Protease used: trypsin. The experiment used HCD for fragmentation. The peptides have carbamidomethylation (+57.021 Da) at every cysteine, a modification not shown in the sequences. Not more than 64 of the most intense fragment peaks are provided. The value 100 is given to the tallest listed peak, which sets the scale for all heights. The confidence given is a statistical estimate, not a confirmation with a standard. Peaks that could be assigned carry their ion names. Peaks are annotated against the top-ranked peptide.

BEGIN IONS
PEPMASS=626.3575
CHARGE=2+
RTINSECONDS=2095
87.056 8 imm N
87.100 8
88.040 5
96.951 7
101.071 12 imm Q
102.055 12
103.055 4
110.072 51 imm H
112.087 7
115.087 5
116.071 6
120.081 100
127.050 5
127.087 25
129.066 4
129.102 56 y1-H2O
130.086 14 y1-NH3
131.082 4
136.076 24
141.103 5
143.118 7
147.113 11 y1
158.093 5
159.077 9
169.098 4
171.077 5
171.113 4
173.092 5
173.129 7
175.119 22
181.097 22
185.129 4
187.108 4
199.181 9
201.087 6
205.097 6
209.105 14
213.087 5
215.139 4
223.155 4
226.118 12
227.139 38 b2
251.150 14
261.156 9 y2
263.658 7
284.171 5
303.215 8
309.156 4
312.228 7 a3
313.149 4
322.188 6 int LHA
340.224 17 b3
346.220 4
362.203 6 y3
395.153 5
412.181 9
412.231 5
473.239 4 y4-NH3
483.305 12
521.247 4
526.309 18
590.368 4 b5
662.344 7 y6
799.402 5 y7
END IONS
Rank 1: (+42.01)-ALILHATQTNK
Posterior probability: 99%
Mods: acetylation on the N-terminus
Molecular formula: C55H94N16O17
Calculated monoisotopic mass: 1250.6983 Da
Share of listed intensity explained: 35%
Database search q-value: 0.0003